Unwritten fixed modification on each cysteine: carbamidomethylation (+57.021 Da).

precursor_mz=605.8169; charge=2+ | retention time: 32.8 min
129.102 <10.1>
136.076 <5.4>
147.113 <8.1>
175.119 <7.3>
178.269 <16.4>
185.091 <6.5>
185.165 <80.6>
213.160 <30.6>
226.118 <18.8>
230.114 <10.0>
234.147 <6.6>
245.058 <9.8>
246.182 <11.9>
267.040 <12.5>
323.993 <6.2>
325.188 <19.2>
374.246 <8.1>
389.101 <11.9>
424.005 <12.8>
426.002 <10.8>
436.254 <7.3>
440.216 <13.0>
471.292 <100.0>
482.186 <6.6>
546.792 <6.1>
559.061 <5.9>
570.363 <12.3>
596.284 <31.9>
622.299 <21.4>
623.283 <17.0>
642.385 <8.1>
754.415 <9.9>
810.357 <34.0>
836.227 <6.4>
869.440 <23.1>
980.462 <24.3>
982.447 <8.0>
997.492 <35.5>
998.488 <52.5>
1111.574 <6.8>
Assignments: [(147.113, "y(1) +K"), (246.182, "y(2) +V"), (374.246, "y(3) +Q"), (471.292, "y(4) +P"), (570.363, "y(5) +V"), (754.415, "y(7) +N(-17.03)S"), (869.440, "y(8) +D"), (998.488, "y(9) +E"), (1111.574, "y(10) +L"), (213.160, "b(2) +VL"), (129.102, "y(1)-H2O"), (980.462, "y(9)-H2O"), (185.165, "a(2)"), (226.118, "int. PQ"), (325.188, "int. VPQ")]
Proposed peptides: {"VLEDN(-17.03)SVPQVK": "medium"}

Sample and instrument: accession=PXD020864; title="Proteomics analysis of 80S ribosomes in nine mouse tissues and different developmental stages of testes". Material from Mus musculus was analysed. The sample: material: kidney; time: adult; extract: 80S ribosome (monosome) proteins. The digest was prepared with trypsin. Tandem mass spectra were obtained on Orbitrap Fusion Lumos by means of HCD fragmentation.